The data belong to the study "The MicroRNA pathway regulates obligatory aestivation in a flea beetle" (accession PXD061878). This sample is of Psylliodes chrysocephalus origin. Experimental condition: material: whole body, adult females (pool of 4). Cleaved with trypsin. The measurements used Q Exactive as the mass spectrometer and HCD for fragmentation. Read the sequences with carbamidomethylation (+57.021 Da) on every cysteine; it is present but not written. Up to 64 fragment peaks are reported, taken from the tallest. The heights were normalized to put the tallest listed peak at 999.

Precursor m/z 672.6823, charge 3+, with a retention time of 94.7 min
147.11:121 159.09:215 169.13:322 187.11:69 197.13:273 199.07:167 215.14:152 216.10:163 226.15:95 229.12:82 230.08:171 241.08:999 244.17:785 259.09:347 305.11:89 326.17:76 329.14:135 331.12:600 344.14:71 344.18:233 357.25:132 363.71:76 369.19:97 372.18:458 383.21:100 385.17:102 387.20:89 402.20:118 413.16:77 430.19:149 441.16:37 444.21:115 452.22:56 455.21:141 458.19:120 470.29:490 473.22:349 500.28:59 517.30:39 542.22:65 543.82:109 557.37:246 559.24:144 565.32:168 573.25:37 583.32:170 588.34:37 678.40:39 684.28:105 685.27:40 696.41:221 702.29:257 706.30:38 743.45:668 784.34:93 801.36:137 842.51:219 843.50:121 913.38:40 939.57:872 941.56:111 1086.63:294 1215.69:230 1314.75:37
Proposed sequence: [Acetyl]-SEITNDVEFPVWSLLPK
Match confidence: very strong
PTMs: acetylation on the N-terminus
Calculated mass: 2015.0252 Da
Share of listed intensity explained: 87%
Bond coverage: 13 of 16
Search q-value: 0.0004
Protein match: Tripeptidyl-peptidase 2 (PSYICH_LOCUS4448, A0A9P0CNZ8)
Position in protein: 2-18
Taxon: Psylliodes chrysocephalus
Precursor neutral mass: 2015.025 Da
Stretches of unproven order: S1-E2, N5-D6, S13-L14
Matched peaks:
m/z 147.11: y1
m/z 244.17: y2
m/z 357.25: y3
m/z 557.37: y5
m/z 743.45: y6
m/z 842.51: y7
m/z 939.57: y8
m/z 470.29: y8^2
m/z 1086.63: y9
m/z 543.82: y9^2
m/z 1215.69: y10
m/z 1314.75: y11
m/z 259.09: b2
m/z 372.18: b3
m/z 473.22: b4
m/z 702.29: b6
m/z 801.36: b7
m/z 226.15: y2-H2O
m/z 363.71: y6-NH3^2
m/z 241.08: b2-H2O
m/z 455.21: b4-H2O
m/z 684.28: b6-H2O
m/z 685.27: b6-NH3
m/z 784.34: b7-NH3
m/z 913.38: b8-NH3
m/z 344.18: a3
m/z 169.13: internal-PV-CO
m/z 197.13: internal-PV
m/z 215.14: internal-IT
m/z 216.10: internal-TN
m/z 229.12: internal-VE
m/z 230.08: internal-ND
m/z 329.14: internal-NDV
m/z 331.12: internal-TND
m/z 344.14: internal-DVE
m/z 369.19: internal-WSL-H2O
m/z 383.21: internal-PVW
m/z 387.20: internal-WSL
m/z 430.19: internal-TNDV
m/z 444.21: internal-ITND
m/z 458.19: internal-NDVE
m/z 583.32: internal-PVWSL
m/z 696.41: internal-PVWSLL
m/z 159.09: Imm-W